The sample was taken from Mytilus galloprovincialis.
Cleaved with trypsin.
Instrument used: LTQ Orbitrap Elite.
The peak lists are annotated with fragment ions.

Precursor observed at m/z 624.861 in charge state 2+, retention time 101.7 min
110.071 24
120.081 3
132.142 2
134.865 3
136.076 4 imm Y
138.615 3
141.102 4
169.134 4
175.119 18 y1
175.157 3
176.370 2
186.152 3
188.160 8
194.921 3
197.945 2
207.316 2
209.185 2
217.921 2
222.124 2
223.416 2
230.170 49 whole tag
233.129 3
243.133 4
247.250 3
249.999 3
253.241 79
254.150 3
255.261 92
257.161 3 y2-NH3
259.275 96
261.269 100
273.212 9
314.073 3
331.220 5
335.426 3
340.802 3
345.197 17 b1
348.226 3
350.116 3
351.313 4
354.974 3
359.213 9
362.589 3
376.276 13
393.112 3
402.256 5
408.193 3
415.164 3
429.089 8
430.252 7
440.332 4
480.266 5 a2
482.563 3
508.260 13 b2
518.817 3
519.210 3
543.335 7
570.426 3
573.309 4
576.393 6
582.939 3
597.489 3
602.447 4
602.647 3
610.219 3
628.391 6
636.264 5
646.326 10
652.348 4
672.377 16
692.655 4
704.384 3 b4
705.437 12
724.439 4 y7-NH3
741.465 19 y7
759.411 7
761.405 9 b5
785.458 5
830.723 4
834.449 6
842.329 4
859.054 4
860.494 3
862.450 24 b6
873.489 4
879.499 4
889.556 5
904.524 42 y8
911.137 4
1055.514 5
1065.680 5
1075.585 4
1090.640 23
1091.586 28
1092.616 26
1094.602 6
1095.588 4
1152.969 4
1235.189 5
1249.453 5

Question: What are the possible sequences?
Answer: (tmt)-DYPVGTIVR (95%)